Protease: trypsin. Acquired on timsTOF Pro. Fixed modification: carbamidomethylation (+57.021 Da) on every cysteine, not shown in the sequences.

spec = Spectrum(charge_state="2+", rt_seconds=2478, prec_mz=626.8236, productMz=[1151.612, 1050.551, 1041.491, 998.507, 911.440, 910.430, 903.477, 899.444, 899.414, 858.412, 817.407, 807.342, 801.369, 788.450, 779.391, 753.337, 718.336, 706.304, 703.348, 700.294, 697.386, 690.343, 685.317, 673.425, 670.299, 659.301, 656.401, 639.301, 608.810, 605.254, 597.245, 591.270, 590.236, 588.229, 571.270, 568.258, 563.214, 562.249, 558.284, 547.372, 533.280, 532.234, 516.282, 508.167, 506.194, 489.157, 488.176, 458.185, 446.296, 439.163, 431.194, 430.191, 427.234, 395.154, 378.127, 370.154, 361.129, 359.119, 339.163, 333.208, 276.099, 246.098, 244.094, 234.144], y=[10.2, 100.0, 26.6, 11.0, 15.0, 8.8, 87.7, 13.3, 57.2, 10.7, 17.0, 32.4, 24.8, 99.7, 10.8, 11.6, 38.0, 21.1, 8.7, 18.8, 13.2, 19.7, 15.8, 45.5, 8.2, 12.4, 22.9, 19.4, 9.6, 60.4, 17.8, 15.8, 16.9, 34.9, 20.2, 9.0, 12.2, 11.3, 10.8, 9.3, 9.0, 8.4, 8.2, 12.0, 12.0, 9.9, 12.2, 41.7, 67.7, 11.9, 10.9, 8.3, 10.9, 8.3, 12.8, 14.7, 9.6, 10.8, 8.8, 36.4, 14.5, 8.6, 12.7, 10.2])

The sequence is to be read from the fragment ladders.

The precursor ion at m/z 626.8236 carries charge 2+, so its neutral mass is 1251.633 Da.

The y series is read from the C-terminus and starts from water plus a proton (19.018):
y2 234.144: +215.126 = a gap, perhaps K + S
y3 333.208: +99.064 = V
y4 446.296: +113.088 = L/I
y6 673.425: +227.129 = a gap, perhaps A + R, or L/I + N, or Q + V
y7 788.450: +115.025 = D
y8 903.477: +115.027 = D
y9 1050.551: +147.074 = F
From the last y ion to the intact peptide (MH+): 202.09 = a gap, perhaps A + M, or T + T

Reading, N- to C-terminus: [gap 202.09]FDD[gap 227.129]LV[gap 215.126] (unresolved stretches are given as masses). Read L as L or I.

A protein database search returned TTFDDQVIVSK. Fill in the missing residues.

Gap 202.09 -> TT (202.095)
Gap 227.129 -> QV (227.127)
Gap 215.126 -> SK (215.127)
Calculated mass 1251.635 Da; observed 1251.633 Da.

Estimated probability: 99%
Peaks accounted for: 234.144 [y2], 333.208 [y3], 359.119 [int(DDQ)], 378.127 [int(FDD)], 446.296 [y4], 458.185 [int(DDQV)], 656.401 [y6-NH3], 673.425 [y6], 788.450 [y7], 807.342 [b7], 903.477 [y8], 1050.551 [y9]